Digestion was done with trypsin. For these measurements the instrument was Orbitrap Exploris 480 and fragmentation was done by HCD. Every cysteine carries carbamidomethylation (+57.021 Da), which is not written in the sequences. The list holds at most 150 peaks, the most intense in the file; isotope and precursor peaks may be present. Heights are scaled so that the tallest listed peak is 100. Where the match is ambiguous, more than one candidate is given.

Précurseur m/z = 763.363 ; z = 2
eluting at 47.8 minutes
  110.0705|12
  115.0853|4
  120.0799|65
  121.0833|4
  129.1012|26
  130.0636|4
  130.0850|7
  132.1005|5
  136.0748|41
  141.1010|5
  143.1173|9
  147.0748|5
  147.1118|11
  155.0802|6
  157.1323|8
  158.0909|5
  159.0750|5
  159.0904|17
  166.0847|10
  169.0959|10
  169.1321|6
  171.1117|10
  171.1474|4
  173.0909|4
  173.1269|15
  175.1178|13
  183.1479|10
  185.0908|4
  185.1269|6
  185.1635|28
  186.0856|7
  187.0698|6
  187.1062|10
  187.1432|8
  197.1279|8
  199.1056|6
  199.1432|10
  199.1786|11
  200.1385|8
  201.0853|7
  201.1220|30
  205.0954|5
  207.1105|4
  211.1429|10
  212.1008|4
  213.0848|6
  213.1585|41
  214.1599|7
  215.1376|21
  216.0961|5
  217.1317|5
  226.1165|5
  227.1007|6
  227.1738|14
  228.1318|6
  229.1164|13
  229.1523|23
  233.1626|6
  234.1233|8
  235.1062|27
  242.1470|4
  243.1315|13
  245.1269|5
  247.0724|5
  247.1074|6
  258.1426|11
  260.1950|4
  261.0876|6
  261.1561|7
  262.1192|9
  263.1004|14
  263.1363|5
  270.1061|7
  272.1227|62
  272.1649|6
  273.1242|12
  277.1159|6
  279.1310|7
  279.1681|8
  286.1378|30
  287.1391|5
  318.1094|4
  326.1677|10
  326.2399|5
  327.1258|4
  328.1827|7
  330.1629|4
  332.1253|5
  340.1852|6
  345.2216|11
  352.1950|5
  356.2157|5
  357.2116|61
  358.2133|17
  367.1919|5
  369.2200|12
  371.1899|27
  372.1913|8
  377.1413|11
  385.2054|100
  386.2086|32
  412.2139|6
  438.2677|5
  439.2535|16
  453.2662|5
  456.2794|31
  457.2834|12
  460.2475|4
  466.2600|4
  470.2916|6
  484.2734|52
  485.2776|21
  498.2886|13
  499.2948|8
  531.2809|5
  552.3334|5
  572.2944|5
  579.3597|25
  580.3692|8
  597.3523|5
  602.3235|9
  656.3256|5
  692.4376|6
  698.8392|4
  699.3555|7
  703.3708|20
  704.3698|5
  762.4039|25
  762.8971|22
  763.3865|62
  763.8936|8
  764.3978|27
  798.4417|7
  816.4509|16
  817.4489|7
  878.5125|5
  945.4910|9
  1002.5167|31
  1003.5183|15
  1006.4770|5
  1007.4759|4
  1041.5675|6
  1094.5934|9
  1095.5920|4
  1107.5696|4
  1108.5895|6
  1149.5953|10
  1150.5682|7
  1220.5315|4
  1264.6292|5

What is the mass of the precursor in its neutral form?
M = (m/z − 1.00728) × 2 = 1524.711 Da.

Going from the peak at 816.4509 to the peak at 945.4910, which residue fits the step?
The distance between the peaks is 129.0401, which fits the residue mass of glutamate (E), 129.0426.

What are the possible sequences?
DFNFGEITAADIGR [90%]

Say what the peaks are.
120.08 imm. F | 121.08 imm. F iso1 | 158.09 y1-NH3 | 175.12 y1 | 235.11 a2 | 263.10 b2 | 345.22 y3 | 352.20 y7++ | 377.14 b3 | 460.25 y4 | 531.28 y5 | 602.32 y6 | 703.37 y7 | 704.37 y7 iso1 | 798.44 y8-H2O | 816.45 y8 | 817.45 y8 iso1 | 945.49 y9 | 1002.52 y10 | 1003.52 y10 iso1 | 1149.60 y11

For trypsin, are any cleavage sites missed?
No site was missed.

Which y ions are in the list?
y1, y3, y4, y5, y6, y7, y8, y9, y10 and y11.

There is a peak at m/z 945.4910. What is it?
m/z 945.4910 represents y9, namely the last 9 residues (EITAADIGR), charge 1+.